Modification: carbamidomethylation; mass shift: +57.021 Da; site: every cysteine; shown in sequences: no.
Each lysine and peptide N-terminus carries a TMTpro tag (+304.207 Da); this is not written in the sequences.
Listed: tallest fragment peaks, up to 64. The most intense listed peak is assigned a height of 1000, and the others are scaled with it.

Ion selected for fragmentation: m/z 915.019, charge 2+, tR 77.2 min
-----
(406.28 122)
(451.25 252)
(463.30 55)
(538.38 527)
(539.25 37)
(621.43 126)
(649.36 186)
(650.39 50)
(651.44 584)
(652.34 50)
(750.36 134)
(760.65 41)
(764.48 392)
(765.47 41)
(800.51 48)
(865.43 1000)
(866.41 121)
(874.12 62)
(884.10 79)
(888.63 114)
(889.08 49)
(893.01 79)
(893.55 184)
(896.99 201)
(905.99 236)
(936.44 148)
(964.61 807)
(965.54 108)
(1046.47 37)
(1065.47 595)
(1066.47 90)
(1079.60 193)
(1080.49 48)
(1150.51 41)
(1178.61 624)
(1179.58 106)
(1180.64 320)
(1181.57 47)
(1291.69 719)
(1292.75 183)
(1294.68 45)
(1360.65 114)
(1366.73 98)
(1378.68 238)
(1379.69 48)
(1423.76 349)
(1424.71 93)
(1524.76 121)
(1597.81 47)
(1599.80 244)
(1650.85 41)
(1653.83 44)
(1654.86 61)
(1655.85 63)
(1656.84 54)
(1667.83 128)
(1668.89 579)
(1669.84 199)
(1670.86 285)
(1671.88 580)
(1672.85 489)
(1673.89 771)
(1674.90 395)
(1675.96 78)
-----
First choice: TGWTDAEILSK
Confidence: 0.99
Modifications: only the fixed ones
Matched intensity: 65%
Bonds covered: 10 of 10
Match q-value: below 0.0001
Explained peaks:
406.28,b1
451.25,y1
463.30,b2
538.38,y2
539.25,y2 M+1
621.43,a3
649.36,b3
650.39,b3 M+1
651.44,y3
652.34,y3 M+1
750.36,b4
764.48,y4
765.47,y4 M+1
865.43,b5
866.41,b5 M+1
893.55,y5
905.99,precursor-H2O²⁺
936.44,b6
964.61,y6
965.54,y6 M+1
1065.47,b7
1066.47,b7 M+1
1079.60,y7
1080.49,y7 M+1
1150.51,a8
1178.61,b8
1179.58,b8 M+1
1180.64,y8
1181.57,y8 M+1
1291.69,b9
1292.75,b9 M+1
1360.65,b10-H2O
1366.73,y9
1378.68,b10
1379.69,b10 M+1
1423.76,y10
1424.71,y10 M+1

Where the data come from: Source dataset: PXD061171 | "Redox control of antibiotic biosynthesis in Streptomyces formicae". The sample was taken from Streptomyces formicae. Sample details: material: whole-cell biomass; medium: SFM agar; time: 5 days growth. Protein cleavage by trypsin. Fragmentation: CID; instrument: Orbitrap Eclipse. Fragment tolerance: 0.5 m/z.